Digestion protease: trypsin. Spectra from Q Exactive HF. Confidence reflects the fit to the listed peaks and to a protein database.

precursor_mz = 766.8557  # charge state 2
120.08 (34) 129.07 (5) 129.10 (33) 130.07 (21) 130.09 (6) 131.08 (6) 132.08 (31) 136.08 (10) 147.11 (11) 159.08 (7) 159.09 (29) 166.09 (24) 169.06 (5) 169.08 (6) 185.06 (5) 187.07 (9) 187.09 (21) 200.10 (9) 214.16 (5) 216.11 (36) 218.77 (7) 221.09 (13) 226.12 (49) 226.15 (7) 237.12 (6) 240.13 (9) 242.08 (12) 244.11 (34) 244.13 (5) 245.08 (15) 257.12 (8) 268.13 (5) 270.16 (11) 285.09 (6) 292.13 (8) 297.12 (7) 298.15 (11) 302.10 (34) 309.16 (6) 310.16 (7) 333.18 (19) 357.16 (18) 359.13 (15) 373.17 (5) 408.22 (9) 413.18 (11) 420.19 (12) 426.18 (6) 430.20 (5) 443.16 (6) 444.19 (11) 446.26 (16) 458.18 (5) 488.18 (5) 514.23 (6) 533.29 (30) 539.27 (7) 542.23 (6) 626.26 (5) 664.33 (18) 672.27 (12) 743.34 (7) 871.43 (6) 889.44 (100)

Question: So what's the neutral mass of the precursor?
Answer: Take the m/z, subtract 1.00728, multiply what remains by 2, and you get 1531.697 Da.

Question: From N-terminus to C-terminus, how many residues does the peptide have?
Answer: 14 residues.

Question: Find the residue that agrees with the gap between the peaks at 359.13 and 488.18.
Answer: The step is 129.05; glutamate (E) has residue mass 129.04 and matches it.

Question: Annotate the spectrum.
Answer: 147.11: y(1) +K; 333.18: y(3) +GE; 446.26: y(4) +L; 533.29: y(5) +S; 664.33: y(6) +M; 889.44: y(8) +PQ; 244.11: b(2) +GW; 359.13: b(3) +D; 488.18: b(4) +E; 129.10: y(1)-H2O; 130.09: y(1)-NH3; 871.43: y(8)-H2O; 216.11: a(2); 302.10: internal-DEG; 357.16: internal-PQM; 444.19: internal-PQMS; 159.09: imm(W)

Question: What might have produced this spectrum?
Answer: GWDEGVPQMSLGEK
Conf.: 0.99

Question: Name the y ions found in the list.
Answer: y1, y3, y4, y5, y6 and y8.